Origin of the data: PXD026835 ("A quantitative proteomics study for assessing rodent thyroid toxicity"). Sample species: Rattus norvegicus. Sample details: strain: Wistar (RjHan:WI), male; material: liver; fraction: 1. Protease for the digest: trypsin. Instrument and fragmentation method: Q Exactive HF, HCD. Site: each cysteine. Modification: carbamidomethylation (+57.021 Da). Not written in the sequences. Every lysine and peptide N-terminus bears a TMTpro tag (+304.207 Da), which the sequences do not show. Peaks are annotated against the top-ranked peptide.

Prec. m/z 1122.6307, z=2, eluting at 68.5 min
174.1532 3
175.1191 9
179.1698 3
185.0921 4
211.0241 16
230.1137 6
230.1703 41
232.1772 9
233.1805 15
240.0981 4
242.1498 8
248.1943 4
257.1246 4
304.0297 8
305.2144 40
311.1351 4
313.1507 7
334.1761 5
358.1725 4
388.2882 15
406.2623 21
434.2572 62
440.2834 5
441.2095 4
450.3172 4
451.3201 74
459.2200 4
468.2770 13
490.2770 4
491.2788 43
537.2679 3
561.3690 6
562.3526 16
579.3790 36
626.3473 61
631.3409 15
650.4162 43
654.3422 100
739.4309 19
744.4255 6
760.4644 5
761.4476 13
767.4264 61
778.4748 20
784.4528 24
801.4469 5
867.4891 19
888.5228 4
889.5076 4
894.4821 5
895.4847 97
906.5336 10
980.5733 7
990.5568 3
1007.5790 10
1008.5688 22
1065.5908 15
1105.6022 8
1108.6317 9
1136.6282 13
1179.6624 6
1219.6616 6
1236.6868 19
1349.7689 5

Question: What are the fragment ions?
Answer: y1 451.3201, y2 579.3790, y3 650.4162, y4 778.4748, y5 906.5336, y6 1007.5790, y7 1108.6317, y8 1179.6624, y9 1236.6868, y10 1349.7689, b1 434.2572, b2 491.2788, b3 654.3422, b4 767.4264, b5 895.4847, b6 1008.5688, b7 1065.5908, b8 1136.6282, y2-H2O 561.3690, y2-NH3 562.3526, y4-H2O 760.4644, y4-NH3 761.4476, y5-NH3 889.5076, b6-H2O 990.5568, b9-H2O 1219.6616, a1 406.2623, a3 626.3473, a4 739.4309, a5 867.4891, a6 980.5733, internal TQ 230.1137, internal LQ 242.1498, internal QQ 257.1246, internal GYL 334.1761, internal TQQ 358.1725, internal TTQQ 459.2200, whole tag 305.2144

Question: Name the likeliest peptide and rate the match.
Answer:
1) EGYLQIGATTQQAQK (confidence 99%)